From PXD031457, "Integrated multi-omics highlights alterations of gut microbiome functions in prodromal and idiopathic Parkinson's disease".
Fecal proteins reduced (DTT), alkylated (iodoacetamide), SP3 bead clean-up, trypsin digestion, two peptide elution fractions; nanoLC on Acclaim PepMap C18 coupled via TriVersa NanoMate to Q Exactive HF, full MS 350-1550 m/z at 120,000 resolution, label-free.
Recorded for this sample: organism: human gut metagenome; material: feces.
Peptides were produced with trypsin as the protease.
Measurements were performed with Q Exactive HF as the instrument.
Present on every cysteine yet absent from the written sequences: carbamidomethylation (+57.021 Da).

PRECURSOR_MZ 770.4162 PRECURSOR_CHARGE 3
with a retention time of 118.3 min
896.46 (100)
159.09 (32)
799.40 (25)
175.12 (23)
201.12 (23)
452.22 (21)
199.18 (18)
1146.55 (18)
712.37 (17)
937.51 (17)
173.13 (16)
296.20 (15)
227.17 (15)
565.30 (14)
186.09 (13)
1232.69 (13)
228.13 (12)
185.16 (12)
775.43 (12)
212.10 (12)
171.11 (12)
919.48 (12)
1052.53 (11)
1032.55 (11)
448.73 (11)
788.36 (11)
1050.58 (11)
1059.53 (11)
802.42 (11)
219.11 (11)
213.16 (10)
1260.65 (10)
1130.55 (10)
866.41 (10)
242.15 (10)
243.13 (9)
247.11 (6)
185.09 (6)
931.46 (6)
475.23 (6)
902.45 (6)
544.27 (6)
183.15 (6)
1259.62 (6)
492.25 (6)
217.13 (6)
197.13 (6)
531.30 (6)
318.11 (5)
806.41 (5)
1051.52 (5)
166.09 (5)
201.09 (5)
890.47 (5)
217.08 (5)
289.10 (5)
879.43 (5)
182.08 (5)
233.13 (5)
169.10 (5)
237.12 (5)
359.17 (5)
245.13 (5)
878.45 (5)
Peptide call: LSLLNASHTLLSYPSFLGGYR
Certainty: 99%
Other candidates: nothing close
Elemental formula: C107H165N27O30 | Monoisotopic mass: 2308.2216 Da | Error: +2.3 ppm | Cleavages seen: 11 of 20 | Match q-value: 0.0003 | Neutral mass: 2308.227 Da | Stretches of unproven order: L1-S2, L3-T9, G18-Y20
Matched peaks:
896.46 (100) "y8"
159.09 (32) "unknown"
799.40 (25) "y7"
175.12 (23) "y1"
201.12 (23) "b2"
452.22 (21) "y4"
199.18 (18) "internal LL-CO"
1146.55 (18) "y10"
712.37 (17) "y6"
937.51 (17) "b9"
173.13 (16) "a2"
296.20 (15) "b3-H2O"
227.17 (15) "internal LL"
565.30 (14) "y5"
186.09 (13) "internal NA"
1232.69 (13) "b12-H2O"
228.13 (12) "internal LN"
185.16 (12) "unknown"
775.43 (12) "unknown"
212.10 (12) "unknown"
171.11 (12) "internal LG"
919.48 (12) "unknown"
1052.53 (11) "unknown"
1032.55 (11) "unknown"
448.73 (11) "y8²⁺"
788.36 (11) "unknown"
1050.58 (11) "b10"
1059.53 (11) "y9"
802.42 (11) "unknown"
219.11 (11) "unknown"
213.16 (10) "unknown"
1260.65 (10) "unknown"
1130.55 (10) "unknown"
866.41 (10) "unknown"
242.15 (10) "unknown"
243.13 (9) "unknown"
247.11 (6) "unknown"
185.09 (6) "internal PS"
931.46 (6) "unknown"
475.23 (6) "unknown"
902.45 (6) "unknown"
544.27 (6) "unknown"
183.15 (6) "unknown"
1259.62 (6) "y11"
492.25 (6) "unknown"
217.13 (6) "unknown"
197.13 (6) "unknown"
531.30 (6) "unknown"
318.11 (5) "unknown"
806.41 (5) "unknown"
1051.52 (5) "unknown"
166.09 (5) "unknown"
201.09 (5) "unknown"
890.47 (5) "unknown"
217.08 (5) "unknown"
289.10 (5) "unknown"
879.43 (5) "y8-NH3"
182.08 (5) "unknown"
233.13 (5) "unknown"
169.10 (5) "unknown"
237.12 (5) "unknown"
359.17 (5) "unknown"
245.13 (5) "unknown"
878.45 (5) "y8-H2O"